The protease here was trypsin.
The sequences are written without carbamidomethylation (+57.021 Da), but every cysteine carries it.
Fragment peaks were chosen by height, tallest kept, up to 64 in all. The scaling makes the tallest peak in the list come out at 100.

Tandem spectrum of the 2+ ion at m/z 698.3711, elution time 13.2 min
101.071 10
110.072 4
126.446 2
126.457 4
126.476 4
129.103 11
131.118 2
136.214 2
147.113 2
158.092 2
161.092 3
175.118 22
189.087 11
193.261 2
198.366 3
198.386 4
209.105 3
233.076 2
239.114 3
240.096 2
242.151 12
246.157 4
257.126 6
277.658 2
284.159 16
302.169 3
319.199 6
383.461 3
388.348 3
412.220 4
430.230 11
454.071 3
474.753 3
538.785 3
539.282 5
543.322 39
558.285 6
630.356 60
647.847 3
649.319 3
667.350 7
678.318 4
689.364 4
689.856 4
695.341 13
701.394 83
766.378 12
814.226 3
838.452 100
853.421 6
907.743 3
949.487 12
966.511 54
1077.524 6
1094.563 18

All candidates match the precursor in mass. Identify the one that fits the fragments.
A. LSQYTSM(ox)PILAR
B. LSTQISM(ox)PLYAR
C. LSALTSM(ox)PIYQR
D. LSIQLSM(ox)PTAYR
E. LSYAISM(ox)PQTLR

The answer is B. Number of matched b and y ions: 2 for A, 10 for B, 1 for C, 1 for D and 1 for E.

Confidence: 98%
Assigned peaks: immonium Q 101.07, y1-NH3 158.09, internal ST-CO 161.09, y1 175.12, internal ST 189.09, internal QI 242.15, y2 246.16, b3-H2O 284.16, b3 302.17, b4-H2O 412.22, b4 430.23, y8-H2O²⁺ 474.75, y9-H2O²⁺ 538.79, y9-NH3²⁺ 539.28, b5 543.32, b6 630.36, precursor-H2O²⁺ 689.36, precursor-NH3²⁺ 689.86, y6 766.38, y7 853.42, y8-NH3 949.49, y8 966.51, y9-NH3 1077.52, y9 1094.56